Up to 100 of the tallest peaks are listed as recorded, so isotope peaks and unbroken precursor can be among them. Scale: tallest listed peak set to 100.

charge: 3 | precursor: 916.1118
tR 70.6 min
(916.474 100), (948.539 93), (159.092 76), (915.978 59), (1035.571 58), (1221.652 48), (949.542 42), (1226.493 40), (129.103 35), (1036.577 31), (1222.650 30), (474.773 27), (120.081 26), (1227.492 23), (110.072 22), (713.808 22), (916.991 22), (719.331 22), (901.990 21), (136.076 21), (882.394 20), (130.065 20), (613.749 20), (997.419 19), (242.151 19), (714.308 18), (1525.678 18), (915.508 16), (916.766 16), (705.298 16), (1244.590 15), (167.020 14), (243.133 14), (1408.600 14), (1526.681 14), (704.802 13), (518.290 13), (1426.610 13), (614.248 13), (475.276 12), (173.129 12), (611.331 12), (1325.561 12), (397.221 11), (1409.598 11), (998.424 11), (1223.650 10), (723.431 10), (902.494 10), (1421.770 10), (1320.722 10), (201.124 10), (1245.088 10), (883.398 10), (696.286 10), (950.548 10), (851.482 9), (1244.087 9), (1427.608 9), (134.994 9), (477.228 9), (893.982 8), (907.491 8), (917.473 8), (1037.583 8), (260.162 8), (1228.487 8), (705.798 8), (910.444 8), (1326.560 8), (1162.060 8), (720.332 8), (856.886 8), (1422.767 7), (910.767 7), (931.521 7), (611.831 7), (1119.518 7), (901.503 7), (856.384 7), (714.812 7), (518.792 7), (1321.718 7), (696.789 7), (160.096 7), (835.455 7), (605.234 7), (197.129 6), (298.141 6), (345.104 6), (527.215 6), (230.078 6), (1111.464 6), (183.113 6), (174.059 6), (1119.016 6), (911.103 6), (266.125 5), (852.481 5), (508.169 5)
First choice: (ac)-MFRNQYDNDVTVWSPQGRIHQI
Conf.: 99%
Mods: acetylation on the N-terminus; Elemental formula: C121H180N36O36S; Monoisotopic mass: 2745.3082 Da; Precursor mass error: +2.0 ppm; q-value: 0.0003; Protein match: Proteasome subunit alpha type-1 (PSMA1, P25786); Position in protein: 1-22; Measured neutral mass: 2745.314 Da
Peaks accounted for: [(110.072, "Imm-H"), (120.081, "Imm-F"), (136.076, "Imm-Y"), (159.092, "Imm-W"), (160.096, "Imm-W 13C"), (173.129, "int VT-CO"), (174.059, "b1"), (183.113, "int VT-H2O"), (201.124, "int VT"), (230.078, "int DN"), (242.151, "y2-H2O"), (243.133, "y2-NH3"), (260.162, "y2"), (266.125, "int HQ"), (345.104, "int DND"), (397.221, "y3"), (474.773, "y8^2"), (475.276, "y8^2 13C"), (477.228, "b3"), (508.169, "int YDND"), (518.290, "y9^2"), (518.792, "y9^2 13C"), (605.234, "b9-NH3^2"), (611.331, "y10^2"), (611.831, "y10^2 13C"), (613.749, "b9^2"), (614.248, "b9^2 13C"), (704.802, "b11-H2O^2"), (705.298, "b11-NH3^2"), (705.798, "b11-NH3^2 13C"), (713.808, "b11^2"), (714.308, "b11^2 13C"), (714.812, "b11^2 13C2"), (719.331, "b5"), (720.332, "b5 13C"), (723.431, "y6"), (851.482, "y7"), (852.481, "y7 13C"), (856.384, "b13^2"), (856.886, "b13^2 13C"), (882.394, "b6"), (883.398, "b6 13C"), (910.444, "p-NH3^3"), (931.521, "y8-NH3"), (948.539, "y8"), (949.542, "y8 13C"), (950.548, "y8 13C2"), (997.419, "b7"), (998.424, "b7 13C"), (1035.571, "y9"), (1036.577, "y9 13C"), (1037.583, "y9 13C2"), (1111.464, "b8"), (1119.016, "b18^2"), (1119.518, "b18^2 13C"), (1221.652, "y10"), (1222.650, "y10 13C"), (1223.650, "y10 13C2"), (1226.493, "b9"), (1227.492, "b9 13C"), (1228.487, "b9 13C2"), (1244.087, "b20^2"), (1244.590, "b20^2 13C"), (1245.088, "b20^2 13C2"), (1320.722, "y11"), (1321.718, "y11 13C"), (1325.561, "b10"), (1326.560, "b10 13C"), (1408.600, "b11-H2O"), (1409.598, "b11-H2O 13C"), (1421.770, "y12"), (1422.767, "y12 13C"), (1426.610, "b11"), (1427.608, "b11 13C"), (1525.678, "b12"), (1526.681, "b12 13C")]

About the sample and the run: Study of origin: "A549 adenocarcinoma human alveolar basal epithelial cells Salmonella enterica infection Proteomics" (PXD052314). The study covers Escherichia coli and Homo sapiens. Recorded for this sample: strain: A549; material: cells. Prep note: protease digestion skipped. Instrument: Orbitrap Exploris 480, HCD.